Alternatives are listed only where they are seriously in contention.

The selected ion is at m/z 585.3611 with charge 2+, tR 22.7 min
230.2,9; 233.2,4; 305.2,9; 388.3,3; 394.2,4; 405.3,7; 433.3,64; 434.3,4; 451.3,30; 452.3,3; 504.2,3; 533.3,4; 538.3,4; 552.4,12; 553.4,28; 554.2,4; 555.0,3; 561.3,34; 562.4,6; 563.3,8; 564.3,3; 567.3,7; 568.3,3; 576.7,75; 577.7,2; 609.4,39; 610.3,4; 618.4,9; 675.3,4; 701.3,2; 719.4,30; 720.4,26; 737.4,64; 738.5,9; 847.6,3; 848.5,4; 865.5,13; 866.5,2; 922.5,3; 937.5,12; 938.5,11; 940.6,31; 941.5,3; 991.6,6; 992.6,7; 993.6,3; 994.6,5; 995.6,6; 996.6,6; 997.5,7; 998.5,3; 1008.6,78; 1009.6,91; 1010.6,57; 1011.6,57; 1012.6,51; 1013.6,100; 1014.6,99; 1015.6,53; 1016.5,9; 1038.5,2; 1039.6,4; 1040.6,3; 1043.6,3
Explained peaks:
- y1, 451.3
- y2, 538.3
- y3, 609.4
- y5, 737.4
- b2, 433.3
- b4, 561.3
- b6, 719.4
- b6-H2O, 701.3
- a2, 405.3
- a4, 533.3
- prec-H2O 2+, 576.7
- y1 13C, 452.3
- b4 13C, 562.4
- y3 13C, 610.3
- y5 13C, 738.5
Ranked matches:
1. (+304.21)-AGGAASK(+304.21) - 75%

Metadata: The sample was taken from Rattus norvegicus. Sample details: strain: Sprague Dawley; material: supraoptic nucleus (neuronal cell bodies); group: treatments mixed within TMT plex: control and 48 h water deprivation; fraction: 13. Enzyme used for proteolysis: trypsin. The peptide ions were fragmented by CID; the mass spectrometer was Orbitrap Fusion Lumos. MS2 resolution: low (0.5 m/z tolerance).